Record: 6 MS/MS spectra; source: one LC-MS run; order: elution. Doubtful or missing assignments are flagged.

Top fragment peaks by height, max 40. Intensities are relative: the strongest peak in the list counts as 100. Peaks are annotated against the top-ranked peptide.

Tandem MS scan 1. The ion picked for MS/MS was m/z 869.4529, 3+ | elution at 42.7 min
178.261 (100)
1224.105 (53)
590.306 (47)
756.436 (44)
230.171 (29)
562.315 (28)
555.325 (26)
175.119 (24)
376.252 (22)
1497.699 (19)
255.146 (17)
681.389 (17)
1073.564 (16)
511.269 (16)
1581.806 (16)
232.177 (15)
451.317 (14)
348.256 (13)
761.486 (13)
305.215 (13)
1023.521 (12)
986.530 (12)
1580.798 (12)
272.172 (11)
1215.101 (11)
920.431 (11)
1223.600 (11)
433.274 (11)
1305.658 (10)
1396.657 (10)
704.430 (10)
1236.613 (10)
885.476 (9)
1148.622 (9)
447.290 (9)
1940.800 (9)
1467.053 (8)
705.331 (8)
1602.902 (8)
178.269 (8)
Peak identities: nothing assigned
Peptide: not identified

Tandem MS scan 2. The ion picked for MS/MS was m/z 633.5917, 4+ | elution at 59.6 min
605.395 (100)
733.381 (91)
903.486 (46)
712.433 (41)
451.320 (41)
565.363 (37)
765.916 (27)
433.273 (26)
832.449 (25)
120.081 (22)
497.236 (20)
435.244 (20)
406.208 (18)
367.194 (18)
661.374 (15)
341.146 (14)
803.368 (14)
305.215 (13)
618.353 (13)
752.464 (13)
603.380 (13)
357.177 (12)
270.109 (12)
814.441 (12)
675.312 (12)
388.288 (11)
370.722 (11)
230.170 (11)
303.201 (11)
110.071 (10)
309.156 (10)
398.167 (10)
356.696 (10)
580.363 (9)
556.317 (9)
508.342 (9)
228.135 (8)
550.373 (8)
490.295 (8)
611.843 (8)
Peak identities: 451.320 = y1; 565.363 = y2; 712.433 = y3; 611.843 = y8(2+); 433.273 = b1; 490.295 = b2; 618.353 = b3; 733.381 = b4; 832.449 = b5; 903.486 = b6; 814.441 = b5-H2O; 270.109 = int(N[+0.9840]PG); 357.177 = int(DQI); 398.167 = int(PGDQ); 120.081 = imm(F); 305.215 = cleaved tag
Peptide: [+304.2071]-QGQDVAPPPN[+0.9840]PGDQIFNK[+304.2071] - favoured, 65%; alternatively [+304.2071]-QGQDVAPPPNPGDQIFNK[+304.2071] isolated at M+1 - outside chance, 25%; alternatively something else - outside chance, 10%

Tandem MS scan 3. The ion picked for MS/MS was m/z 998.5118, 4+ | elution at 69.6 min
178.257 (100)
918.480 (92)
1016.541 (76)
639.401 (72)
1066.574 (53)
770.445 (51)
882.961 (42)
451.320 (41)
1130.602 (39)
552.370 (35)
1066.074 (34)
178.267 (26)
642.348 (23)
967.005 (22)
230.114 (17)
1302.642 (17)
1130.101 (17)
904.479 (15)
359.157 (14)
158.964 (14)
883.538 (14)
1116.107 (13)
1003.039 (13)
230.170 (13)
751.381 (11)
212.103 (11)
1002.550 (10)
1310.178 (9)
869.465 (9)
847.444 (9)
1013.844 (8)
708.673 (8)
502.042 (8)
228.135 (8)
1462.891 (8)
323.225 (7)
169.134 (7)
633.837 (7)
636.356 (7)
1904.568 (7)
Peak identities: 451.320 = y1; 552.370 = y2; 639.401 = y3; 770.445 = y4; 1130.602 = y7; 1302.642 = y9; 636.356 = b3; 751.381 = b4; 847.444 = b13(2+); 882.961 = b14(2+); 918.480 = b15(2+); 967.005 = b16(2+); 1016.541 = b17(2+); 1066.074 = b18(2+); 1130.101 = b19(2+); 212.103 = int(QT-H2O); 228.135 = int(VQ); 230.114 = int(QT); 359.157 = int(TQE); 1066.574 = b18(2+)+i
Peptide: [+304.2071]-TTEDLTGSRPLMSAAPVVQTQEAGDSC[+57.0215]LMSTK[+304.2071] isolated at M+1 - secure, 98%
Modified residues: a TMTpro tag on the N-terminus, carbamidomethylation on C27 and a TMTpro tag on K32

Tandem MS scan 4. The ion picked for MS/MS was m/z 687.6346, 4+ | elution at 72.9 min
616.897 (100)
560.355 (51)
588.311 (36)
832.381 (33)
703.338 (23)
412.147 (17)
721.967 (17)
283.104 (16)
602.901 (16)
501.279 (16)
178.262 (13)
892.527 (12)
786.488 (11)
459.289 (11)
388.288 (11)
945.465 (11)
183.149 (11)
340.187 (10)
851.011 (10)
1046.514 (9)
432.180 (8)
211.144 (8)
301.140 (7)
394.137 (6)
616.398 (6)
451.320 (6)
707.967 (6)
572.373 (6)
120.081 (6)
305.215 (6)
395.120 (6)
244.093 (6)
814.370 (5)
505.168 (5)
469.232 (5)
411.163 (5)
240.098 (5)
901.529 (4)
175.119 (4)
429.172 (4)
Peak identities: 175.119 = y1; 501.279 = y4; 588.311 = y5; 703.338 = y6; 832.381 = y7; 945.465 = y8; 1046.514 = y9; 459.289 = b2; 572.373 = b3; 560.355 = b5(2+); 616.897 = b6(2+); 721.967 = b8(2+); 786.488 = b9(2+); 851.011 = b10(2+); 901.529 = b11(2+); 814.370 = y7-H2O; 892.527 = b11-H2O(2+); 183.149 = int(LP-CO); 211.144 = int(LP); 340.187 = int(PIE); 469.232 = int(PIEE); 305.215 = cleaved tag
Peptide: [+304.2071]-PGIDK[+304.2071]LPIEETLEDSPQTR isolated at M+1 - secure, 99%
Modified residues: a TMTpro tag on the N-terminus and a TMTpro tag on K5

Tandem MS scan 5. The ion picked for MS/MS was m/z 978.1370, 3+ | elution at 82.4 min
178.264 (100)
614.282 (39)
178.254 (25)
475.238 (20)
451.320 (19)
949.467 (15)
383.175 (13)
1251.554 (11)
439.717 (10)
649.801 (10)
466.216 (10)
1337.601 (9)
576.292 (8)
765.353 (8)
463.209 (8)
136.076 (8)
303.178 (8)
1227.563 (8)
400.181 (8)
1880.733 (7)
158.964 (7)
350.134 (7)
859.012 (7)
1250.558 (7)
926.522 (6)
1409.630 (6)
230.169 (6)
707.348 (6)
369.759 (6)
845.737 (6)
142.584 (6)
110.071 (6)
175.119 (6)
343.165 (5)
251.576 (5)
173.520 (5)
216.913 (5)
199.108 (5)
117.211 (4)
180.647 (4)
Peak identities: 175.119 = y1; 303.178 = y2; 463.209 = y3; 576.292 = y4; 1250.558 = y10; 1337.601 = y11; 466.216 = b4; 765.353 = b7; 383.175 = b7(2+); 439.717 = b8(2+); 949.467 = b9; 475.238 = b9(2+); 1227.563 = b11; 614.282 = b11(2+); 649.801 = b12(2+); 350.134 = int(AYD); 110.071 = imm(H); 136.076 = imm(Y)
Peptide: RGHDAPMIAYDALLASGSNWTELC[+57.0215]QR - probable, 90%
Modified residues: carbamidomethylation on C24 | Error: +4.6 ppm

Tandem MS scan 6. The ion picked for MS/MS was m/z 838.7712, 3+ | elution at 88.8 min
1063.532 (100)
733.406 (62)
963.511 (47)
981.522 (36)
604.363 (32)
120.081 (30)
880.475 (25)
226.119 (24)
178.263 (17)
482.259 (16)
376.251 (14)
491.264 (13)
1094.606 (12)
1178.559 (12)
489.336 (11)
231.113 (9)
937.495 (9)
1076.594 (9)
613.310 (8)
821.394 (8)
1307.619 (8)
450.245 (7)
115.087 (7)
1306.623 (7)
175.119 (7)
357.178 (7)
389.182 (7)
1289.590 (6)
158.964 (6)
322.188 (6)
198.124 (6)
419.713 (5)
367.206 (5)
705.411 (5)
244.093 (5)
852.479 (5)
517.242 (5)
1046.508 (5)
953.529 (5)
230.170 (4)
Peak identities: 175.119 = y1; 322.188 = y2; 450.245 = y3; 613.310 = y4; 419.713 = y6(2+); 1063.532 = y8; 1178.559 = y9; 1306.623 = y10; 376.251 = b1; 489.336 = b2; 604.363 = b3; 733.406 = b4; 880.475 = b5; 981.522 = b6; 1094.606 = b7; 821.394 = y6-NH3; 1046.508 = y8-NH3; 1289.590 = y10-NH3; 963.511 = b6-H2O; 1076.594 = b7-H2O; 705.411 = a4; 852.479 = a5; 953.529 = a6; 198.124 = int(PQ-CO); 226.119 = int(PQ); 244.093 = int(QD); 357.178 = int(IQD); 389.182 = int(PQY); 517.242 = int(QPQY); 120.081 = imm(F); 1307.619 = y10+i
Peptide: [+304.2071]-ALDEFTIIQDPQPQYQFR isolated at M+1 - secure, 98%
Modified residues: a TMTpro tag on the N-terminus

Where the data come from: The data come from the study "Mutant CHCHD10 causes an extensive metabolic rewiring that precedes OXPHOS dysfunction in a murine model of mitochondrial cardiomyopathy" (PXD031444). Sample origin: Mus musculus. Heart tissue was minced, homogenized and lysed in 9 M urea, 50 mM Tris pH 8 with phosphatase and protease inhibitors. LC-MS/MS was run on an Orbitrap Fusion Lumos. Recorded for this sample: material: heart. Protein cleavage by trypsin. Instrument used: Orbitrap Fusion Lumos. Fragmentation used: HCD.